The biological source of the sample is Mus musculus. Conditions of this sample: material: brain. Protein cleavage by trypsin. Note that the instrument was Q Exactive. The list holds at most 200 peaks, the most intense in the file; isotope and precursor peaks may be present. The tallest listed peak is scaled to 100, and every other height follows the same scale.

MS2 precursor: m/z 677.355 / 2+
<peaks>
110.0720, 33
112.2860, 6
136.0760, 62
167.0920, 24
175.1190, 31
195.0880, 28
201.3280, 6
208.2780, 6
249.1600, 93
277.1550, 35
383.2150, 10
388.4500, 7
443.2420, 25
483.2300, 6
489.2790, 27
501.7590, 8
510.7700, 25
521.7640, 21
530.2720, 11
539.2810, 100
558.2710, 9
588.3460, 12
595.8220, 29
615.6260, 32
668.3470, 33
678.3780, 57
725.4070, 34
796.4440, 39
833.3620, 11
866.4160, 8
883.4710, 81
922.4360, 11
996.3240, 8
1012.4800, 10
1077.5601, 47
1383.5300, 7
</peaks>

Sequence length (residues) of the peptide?
12 residues.

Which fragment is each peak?
y1 175.1190 | y4 489.2790 | y5 588.3460 | y6 725.4070 | y7 796.4440 | y8 883.4710 | y9²⁺ 510.7700 | y10 1077.5601 | y10²⁺ 539.2810 | y11²⁺ 595.8220 | b2 277.1550 | b5 558.2710 | y10-H2O²⁺ 530.2720 | a2 249.1600 | precursor-H2O²⁺ 668.3470 | GH-CO internal 167.0920 | GH internal 195.0880 | imm. H 110.0720 | imm. Y 136.0760

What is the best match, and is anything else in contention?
{"YIGHSAHVTNVR": 0.99}

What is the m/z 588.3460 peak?
You are looking at y5 at m/z 588.3460, which corresponds to the last 5 residues (VTNVR), charge 1+.

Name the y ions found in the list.
y1, y4, y5, y6, y7, y8, y9, y10 and y11.

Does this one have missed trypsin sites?
No.

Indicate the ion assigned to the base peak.
At m/z 539.2810: y10²⁺, corresponding to the last 10 residues (GHSAHVTNVR), charge 2+.